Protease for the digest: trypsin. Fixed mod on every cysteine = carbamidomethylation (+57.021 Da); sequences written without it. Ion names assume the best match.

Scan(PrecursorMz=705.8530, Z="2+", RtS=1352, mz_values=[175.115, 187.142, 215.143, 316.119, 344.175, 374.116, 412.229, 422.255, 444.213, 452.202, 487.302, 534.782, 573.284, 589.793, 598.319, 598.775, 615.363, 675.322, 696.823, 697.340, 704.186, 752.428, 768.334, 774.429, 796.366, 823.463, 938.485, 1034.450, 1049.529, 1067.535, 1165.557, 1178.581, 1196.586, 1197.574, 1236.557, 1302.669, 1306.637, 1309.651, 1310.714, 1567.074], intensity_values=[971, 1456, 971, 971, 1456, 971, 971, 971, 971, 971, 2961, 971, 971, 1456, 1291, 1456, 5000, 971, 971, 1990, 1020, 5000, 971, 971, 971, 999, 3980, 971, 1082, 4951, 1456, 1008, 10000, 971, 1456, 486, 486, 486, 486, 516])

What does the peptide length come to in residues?
12 residues in total.

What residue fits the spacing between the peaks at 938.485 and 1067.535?
Here the gap is 129.050, a match for glutamate (E) with its residue mass of 129.043.

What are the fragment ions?
175.115 [y1], 487.302 [y4], 615.363 [y5], 752.428 [y6], 823.463 [y7], 412.229 [y7++], 938.485 [y8], 1067.535 [y9], 1196.586 [y10], 598.775 [y10++], 1309.651 [y11], 215.143 [b2], 344.175 [b3], 796.366 [b7], 1165.557 [b10], 1236.557 [b11], 598.319 [y5-NH3], 1049.529 [y9-H2O], 1178.581 [y10-H2O], 589.793 [y10-H2O++], 1034.450 [b9-H2O], 187.142 [a2], 696.823 [precursor-H2O++], 697.340 [precursor-NH3++], 316.119 [EDA internal], 374.116 [EED internal], 1197.574 [y10 M+1]

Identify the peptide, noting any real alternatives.
1. TLEEDAHQQIAR, 0.99